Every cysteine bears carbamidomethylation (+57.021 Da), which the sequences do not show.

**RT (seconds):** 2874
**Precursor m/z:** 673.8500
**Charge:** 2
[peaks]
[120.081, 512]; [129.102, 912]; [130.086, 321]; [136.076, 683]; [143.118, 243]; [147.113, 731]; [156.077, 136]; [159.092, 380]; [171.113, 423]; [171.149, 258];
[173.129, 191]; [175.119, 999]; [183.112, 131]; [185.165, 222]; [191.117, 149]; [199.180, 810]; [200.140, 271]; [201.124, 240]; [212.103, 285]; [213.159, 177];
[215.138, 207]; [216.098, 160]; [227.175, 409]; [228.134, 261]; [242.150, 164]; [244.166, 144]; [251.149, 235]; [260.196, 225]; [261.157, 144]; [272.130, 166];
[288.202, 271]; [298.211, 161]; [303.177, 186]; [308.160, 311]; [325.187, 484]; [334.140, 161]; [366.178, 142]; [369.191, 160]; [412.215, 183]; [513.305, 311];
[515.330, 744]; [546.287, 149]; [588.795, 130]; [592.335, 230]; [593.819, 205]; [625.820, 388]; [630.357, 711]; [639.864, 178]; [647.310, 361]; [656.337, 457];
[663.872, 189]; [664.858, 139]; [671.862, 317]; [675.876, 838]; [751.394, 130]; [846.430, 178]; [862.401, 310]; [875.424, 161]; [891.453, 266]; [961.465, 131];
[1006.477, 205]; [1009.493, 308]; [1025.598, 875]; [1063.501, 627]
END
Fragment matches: 129.10 y1-H2O, 130.09 y1-NH3, 143.12 a2, 147.11 y1, 171.11 b2, 260.20 y2, 588.80 y11++, 891.45 y8, 1006.48 y9, 1063.50 y10
Potential peptides:
1. LGLGDSNNQSTLK (99%)
Modifications: none; Elemental formula: C55H95N17O22; Calculated mass: 1345.6838 Da; Mass error: +1.3 ppm; Explained intensity: 20%; Backbone bonds with an ion: 6 of 12; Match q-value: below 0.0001; Source protein: Probable E3 ubiquitin-protein ligase HERC1 (HERC1, Q15751); Position in protein: 435-447; Taxon: Homo sapiens; Precursor neutral mass: 1345.685 Da; Order taken from the database: L1-G2, S6-T11

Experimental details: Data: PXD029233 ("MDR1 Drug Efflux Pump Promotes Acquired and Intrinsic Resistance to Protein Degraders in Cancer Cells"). In terms of species, the sample is from Homo sapiens. Sample conditions: strain: SUM159; material: cancer cells; resistance: MZ1-resistant; extract: total proteome. Protease used: trypsin. Precursor fragmentation: HCD.